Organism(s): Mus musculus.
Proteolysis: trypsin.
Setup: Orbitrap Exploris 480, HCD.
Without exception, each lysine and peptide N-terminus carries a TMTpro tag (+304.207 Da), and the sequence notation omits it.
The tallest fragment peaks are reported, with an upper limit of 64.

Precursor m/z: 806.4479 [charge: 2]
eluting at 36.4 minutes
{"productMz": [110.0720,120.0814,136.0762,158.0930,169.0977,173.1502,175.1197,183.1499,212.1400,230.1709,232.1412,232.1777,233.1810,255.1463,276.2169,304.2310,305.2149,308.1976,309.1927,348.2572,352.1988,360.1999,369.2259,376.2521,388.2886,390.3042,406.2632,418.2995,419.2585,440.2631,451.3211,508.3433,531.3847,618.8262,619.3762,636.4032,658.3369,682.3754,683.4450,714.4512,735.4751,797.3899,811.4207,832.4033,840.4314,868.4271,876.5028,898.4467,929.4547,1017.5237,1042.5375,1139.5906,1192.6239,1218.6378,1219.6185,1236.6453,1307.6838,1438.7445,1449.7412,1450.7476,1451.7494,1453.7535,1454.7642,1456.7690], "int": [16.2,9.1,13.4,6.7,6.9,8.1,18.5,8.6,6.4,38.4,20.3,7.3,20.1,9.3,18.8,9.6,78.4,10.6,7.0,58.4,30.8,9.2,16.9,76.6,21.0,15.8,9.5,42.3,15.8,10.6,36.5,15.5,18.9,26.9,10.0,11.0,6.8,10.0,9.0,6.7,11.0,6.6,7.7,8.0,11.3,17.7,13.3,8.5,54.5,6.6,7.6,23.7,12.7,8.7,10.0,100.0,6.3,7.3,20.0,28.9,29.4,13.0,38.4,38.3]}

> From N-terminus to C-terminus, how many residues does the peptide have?
Peptide length = 13 residues.

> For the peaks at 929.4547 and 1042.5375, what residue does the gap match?
Here the gap is 113.0828, a match for leucine or isoleucine (L/I) with its residue mass of 113.0841.

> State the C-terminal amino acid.
R, arginine.

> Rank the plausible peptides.
1. APPLPSSSMAPPR | 99%

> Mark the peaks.
175.12: y1 +R | 369.23: y3 +PP | 440.26: y4 +A | 658.34: y6 +SM | 832.40: y8 +SS | 929.45: y9 +P | 1042.54: y10 +L | 1139.59: y11 +P | 1236.65: y12 +P | 618.83: y12^2+ | 376.25: b1 +A | 683.45: b4 +PPL | 158.09: y1-NH3 | 255.15: y2-NH3 | 352.20: y3-NH3 | 1218.64: y12-H2O | 1219.62: y12-NH3 | 348.26: a1 | 308.20: int. PPL | 305.21: intact tag

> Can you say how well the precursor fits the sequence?
The error is +2.3 ppm relative to the theoretical m/z of 806.4460.

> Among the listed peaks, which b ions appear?
b1 and b4.

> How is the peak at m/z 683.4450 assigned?
Identity of m/z 683.4450: b4 - the first 4 residues (APPL), charge 1+.